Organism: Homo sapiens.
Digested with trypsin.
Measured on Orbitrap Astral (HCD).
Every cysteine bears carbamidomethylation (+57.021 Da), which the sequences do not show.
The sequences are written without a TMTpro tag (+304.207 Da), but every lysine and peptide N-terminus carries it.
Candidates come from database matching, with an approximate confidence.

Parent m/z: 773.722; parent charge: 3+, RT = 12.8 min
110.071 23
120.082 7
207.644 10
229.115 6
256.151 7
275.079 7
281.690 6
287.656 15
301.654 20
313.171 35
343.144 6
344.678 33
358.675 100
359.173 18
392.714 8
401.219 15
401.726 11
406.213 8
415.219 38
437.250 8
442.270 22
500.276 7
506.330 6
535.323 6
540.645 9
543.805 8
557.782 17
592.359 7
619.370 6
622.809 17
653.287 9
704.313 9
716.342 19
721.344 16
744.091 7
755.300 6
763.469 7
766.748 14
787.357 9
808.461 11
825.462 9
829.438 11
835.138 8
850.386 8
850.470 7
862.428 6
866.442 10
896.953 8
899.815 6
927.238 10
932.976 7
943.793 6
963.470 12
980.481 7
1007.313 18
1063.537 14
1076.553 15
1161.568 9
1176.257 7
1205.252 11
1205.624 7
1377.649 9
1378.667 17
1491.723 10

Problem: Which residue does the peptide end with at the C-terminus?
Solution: Arginine (R)

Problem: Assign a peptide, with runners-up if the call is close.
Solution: HCNLLGDELLECLSWR
Confidence in the match: very strong

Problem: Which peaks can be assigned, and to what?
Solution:
ion	m/z
b3^2	358.68
b4^2	415.22
Imm-H	110.07
b1	442.27
b2^2	301.65
b3	716.34
b7^2	557.78
y5	721.34
y8	1076.55
y7	963.47
b4	829.44
y11	1377.65
y5-NH3	704.31
y6	850.39
b4-H2O^2	406.21
CN internal	275.08
b6^2	500.28

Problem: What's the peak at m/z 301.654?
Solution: The m/z 301.654 peak is b2^2, meaning the first 2 residues (HC), charge 2+.

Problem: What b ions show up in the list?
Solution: b1, b2, b3, b4, b6 and b7.